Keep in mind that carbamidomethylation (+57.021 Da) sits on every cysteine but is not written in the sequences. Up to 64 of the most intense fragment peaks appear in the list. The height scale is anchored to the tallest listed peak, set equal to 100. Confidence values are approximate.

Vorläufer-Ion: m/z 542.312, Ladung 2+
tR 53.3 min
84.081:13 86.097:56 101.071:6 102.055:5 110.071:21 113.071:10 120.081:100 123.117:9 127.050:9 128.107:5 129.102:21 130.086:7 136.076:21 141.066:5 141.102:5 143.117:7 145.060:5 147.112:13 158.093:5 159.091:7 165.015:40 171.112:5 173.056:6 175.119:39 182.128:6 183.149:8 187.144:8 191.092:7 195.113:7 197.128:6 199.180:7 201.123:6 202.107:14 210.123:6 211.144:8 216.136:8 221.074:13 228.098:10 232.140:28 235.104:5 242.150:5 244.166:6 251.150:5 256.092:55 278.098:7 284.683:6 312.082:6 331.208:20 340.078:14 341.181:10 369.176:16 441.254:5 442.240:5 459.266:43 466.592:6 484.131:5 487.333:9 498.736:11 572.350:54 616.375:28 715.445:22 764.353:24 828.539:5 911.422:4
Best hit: [Delta:H(2)C(2)]-NDLVEALKR
P(correct): 80%
Lower-ranked matches: other, probability 20%
Observed mass: 1082.609 Da
Labelled peaks:
84.08 → Imm-K-NH3
86.10 → Imm-L/I
102.06 → Imm-E
113.07 → a1+
141.07 → b1+
158.09 → y1-NH3+
175.12 → y1+
228.10 → a2+
256.09 → b2+
341.18 → a3+
369.18 → b3+
487.33 → y4+
616.38 → y5+
715.45 → y6+

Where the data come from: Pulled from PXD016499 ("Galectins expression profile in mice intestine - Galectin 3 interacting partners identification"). The origin of the sample is Mus musculus. The sample: strain: C57BL/6; material: jejunum enterocytes. Digestion: trypsin. Which fragmentation method? HCD.